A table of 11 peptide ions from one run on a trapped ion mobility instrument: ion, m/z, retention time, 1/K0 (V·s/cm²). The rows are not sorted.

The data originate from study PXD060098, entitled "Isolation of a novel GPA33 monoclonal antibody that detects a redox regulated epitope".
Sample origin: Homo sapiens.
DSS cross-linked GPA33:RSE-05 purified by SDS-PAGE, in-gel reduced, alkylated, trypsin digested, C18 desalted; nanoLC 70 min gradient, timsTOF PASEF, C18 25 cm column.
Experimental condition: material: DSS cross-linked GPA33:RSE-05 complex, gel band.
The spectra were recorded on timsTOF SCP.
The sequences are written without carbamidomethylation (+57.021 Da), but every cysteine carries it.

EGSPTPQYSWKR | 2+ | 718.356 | 28.6 min | 0.981
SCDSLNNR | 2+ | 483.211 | 12.6 min | 0.805
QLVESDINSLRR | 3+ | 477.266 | 35.2 min | 0.775
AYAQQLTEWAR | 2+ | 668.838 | 44.8 min | 0.933
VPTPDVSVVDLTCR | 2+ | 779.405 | 50.5 min | 1.012
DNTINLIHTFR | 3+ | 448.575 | 48.7 min | 0.786
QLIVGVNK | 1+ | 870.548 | 32.3 min | 1.367
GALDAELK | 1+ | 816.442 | 30.4 min | 1.343
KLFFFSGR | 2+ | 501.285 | 46.1 min | 0.848
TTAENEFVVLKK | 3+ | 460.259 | 36.7 min | 0.745
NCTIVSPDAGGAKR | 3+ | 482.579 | 22.9 min | 0.821